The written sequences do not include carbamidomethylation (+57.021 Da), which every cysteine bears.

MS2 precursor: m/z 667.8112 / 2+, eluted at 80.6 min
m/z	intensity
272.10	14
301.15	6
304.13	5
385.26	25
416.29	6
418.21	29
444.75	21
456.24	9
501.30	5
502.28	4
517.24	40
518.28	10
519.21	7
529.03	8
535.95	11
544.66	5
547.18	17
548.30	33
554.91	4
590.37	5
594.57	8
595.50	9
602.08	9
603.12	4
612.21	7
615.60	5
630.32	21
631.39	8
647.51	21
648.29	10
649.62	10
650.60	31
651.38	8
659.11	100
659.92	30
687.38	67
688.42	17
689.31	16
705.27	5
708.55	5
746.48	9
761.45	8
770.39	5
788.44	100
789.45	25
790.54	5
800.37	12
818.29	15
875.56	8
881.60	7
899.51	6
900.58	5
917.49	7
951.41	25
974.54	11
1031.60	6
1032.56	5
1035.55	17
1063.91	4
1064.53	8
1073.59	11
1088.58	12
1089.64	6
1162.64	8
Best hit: MDGGWTGIVNER
Posterior probability: 99%
Mods: none
Formula: C56H87N17O19S
Theoretical neutral mass: 1333.6085 Da
Share of listed intensity explained: 54%
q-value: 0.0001
Protein match: Uncharacterized protein YndB (yndB, O31806)
Location: 126-137
Measured neutral mass: 1333.608 Da
Peak assignments:
y3: 418.21
y4: 517.24
y5: 630.32
y6: 687.38
y7: 788.44
y8: 974.54
y10: 1088.58
b5: 547.18
b6: 648.29
b7: 705.27
b8: 818.29
b9: 917.49
y7-18: 770.39
y10-18^2: 535.95
b8-18: 800.37
b9-18: 899.51
precursor-18^2: 659.11
y4 13C: 518.28
y5 13C: 631.39
y6 13C: 688.42
y7 13C: 789.45
y10 13C: 1089.64

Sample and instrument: Taxon: Bacillus subtilis subsp. subtilis str. 168. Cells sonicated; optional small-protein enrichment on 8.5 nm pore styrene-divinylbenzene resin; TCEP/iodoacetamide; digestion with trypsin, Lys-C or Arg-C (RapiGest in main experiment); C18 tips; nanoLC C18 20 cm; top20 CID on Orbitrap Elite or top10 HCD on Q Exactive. Protein digestion was performed with trypsin. MS/MS fragmentation: CID. Expect fragment mass errors of up to 0.5 m/z.